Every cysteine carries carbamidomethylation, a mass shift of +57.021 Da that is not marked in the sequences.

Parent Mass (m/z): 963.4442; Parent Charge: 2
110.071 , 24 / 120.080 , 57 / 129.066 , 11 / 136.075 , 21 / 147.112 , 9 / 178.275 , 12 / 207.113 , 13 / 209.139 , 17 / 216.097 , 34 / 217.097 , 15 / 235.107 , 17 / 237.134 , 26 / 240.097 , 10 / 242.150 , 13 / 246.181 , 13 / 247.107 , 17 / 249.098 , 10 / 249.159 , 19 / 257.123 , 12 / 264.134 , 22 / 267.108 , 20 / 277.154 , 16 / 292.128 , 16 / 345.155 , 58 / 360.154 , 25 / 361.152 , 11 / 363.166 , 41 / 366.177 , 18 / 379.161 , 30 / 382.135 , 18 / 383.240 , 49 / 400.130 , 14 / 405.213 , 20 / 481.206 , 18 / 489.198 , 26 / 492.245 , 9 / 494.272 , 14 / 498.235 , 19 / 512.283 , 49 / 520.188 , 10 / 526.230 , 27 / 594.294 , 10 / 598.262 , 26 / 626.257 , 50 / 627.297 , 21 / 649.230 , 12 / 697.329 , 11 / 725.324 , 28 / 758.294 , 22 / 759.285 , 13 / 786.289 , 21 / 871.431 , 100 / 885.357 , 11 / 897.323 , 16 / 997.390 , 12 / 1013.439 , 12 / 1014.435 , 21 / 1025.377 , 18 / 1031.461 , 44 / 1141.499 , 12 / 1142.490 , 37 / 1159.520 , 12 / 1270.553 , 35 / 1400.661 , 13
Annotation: 147.112 = y1+ | 246.181 = y2+ | 383.240 = y3+ | 512.283 = y4+ | 871.431 = y7+ | 1031.461 = y8+ | 1159.520 = y9+ | 1400.661 = y11+ | 235.107 = b2+ | 363.166 = b3+ | 526.230 = b4+ | 494.272 = y4-H2O+ | 1014.435 = y8-NH3+ | 1141.499 = y9-H2O+ | 1142.490 = y9-NH3+ | 1270.553 = y10-NH3+ | 217.097 = b2-H2O+ | 345.155 = b3-H2O+ | 207.113 = a2+ | 498.235 = a4+ | 209.139 = internal HV-CO | 216.097 = internal SQ | 237.134 = internal HV | 242.150 = internal LQ | 249.098 = internal EH-H2O | 249.159 = internal YL-CO | 257.123 = internal QQ | 264.134 = internal QY-CO | 267.108 = internal EH | 277.154 = internal YL | 292.128 = internal QY | 360.154 = internal PFD | 361.152 = internal SQY-H2O | 366.177 = internal EHV | 379.161 = internal SQY | 382.135 = internal DEH | 405.213 = internal QYL | 481.206 = internal DEHV | 489.198 = internal PFDE | 492.245 = internal SQYL | 520.188 = internal CPFD | 626.257 = internal PFDEH | 725.324 = internal PFDEHV | 110.071 = imm H | 120.080 = imm F | 136.075 = imm Y
Possible identities:
#1 FSQYLQQCPFDEHVK 99%
Theoretical neutral mass: 1924.8778 Da
Precursor mass error: -2.0 ppm
Intensity explained: 81%
Bond coverage: 10 of 14
Species: Bos taurus
Precursor neutral mass: 1924.874 Da
Termini: one end was not made by the enzyme

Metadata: Organism: Homo sapiens. Experimental condition: material: conditioned medium; strain: follower subpopulation. Cleavage enzyme: trypsin. Note that the data were acquired on Thermo Orbitrap Fusion Lumos Tribrid with HCD fragmentation.